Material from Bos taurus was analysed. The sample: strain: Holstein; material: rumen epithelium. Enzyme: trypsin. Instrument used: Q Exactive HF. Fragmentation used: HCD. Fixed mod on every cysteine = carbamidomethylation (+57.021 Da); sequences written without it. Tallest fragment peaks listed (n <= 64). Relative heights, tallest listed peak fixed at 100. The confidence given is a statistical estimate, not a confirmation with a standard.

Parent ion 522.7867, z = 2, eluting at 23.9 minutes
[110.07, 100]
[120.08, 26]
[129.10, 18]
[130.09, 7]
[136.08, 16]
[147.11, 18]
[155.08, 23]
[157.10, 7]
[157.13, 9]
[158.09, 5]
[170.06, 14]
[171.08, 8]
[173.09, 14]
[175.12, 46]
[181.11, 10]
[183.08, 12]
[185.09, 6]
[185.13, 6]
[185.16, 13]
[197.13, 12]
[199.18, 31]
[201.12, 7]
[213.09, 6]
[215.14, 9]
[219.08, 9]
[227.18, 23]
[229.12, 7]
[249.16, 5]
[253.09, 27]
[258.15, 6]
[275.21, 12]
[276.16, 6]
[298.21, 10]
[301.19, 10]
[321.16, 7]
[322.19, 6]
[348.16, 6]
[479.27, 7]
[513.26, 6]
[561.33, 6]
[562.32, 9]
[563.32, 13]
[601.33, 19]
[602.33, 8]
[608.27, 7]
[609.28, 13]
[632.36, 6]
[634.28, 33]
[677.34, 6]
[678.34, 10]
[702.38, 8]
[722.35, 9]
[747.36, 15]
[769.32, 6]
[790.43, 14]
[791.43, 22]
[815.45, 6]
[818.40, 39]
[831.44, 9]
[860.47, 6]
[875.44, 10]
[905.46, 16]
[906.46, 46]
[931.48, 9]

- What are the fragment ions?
  175.12 y1+; 634.28 y6+; 747.36 y7+; 818.40 y8+; 931.48 y9+; 227.18 b2+; 298.21 b3+; 158.09 y1-NH3+; 199.18 a2+

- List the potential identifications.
  ILAIGASEDR (prob. 0.99)

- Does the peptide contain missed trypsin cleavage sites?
  No site was missed.

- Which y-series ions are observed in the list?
  y1, y6, y7, y8 and y9.

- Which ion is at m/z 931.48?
  m/z: 931.48 | Ion: y9+ | Description: the last 9 residues (LAIGASEDR), charge 1+

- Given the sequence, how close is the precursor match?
  Error in ppm: -2.2 (calculated m/z 522.7878).